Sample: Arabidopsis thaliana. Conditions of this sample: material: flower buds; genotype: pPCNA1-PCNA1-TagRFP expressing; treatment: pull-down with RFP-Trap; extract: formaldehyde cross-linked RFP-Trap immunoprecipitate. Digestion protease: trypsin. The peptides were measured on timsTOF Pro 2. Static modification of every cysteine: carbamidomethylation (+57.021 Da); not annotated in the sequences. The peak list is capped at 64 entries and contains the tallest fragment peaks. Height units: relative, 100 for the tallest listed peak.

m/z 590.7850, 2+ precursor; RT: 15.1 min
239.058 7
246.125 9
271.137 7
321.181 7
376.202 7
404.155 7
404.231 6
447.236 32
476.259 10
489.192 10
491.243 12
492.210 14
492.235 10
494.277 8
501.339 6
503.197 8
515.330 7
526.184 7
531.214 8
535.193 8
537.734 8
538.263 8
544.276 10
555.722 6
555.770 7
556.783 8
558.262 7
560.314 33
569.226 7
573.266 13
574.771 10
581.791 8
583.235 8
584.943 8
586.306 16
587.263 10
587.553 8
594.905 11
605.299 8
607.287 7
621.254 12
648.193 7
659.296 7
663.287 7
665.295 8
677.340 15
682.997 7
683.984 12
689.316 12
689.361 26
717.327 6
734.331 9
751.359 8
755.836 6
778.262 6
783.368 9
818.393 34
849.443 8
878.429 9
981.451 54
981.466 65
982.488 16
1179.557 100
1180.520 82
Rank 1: AQYEEIANRS
Assignment confidence: 0.99
Calculated monoisotopic mass: 1179.5520 Da
Precursor error: +2.9 ppm
Backbone bonds with an ion: 6 of 9
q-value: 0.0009
Protein match: Keratin, type II cytoskeletal 5 (KRT5, P13647)
Residues: 344-353
Taxon: Homo sapiens
Cleavage: one end was not made by the enzyme
Order taken from the database: A1-Q2, A7-R9
Fragment matches:
- 447.24: y4
- 491.24: y8^2+
- 492.21: b4
- 538.26: b9^2+
- 560.31: y5
- 621.25: b5
- 689.36: y6
- 734.33: b6
- 818.39: y7
- 981.47: y8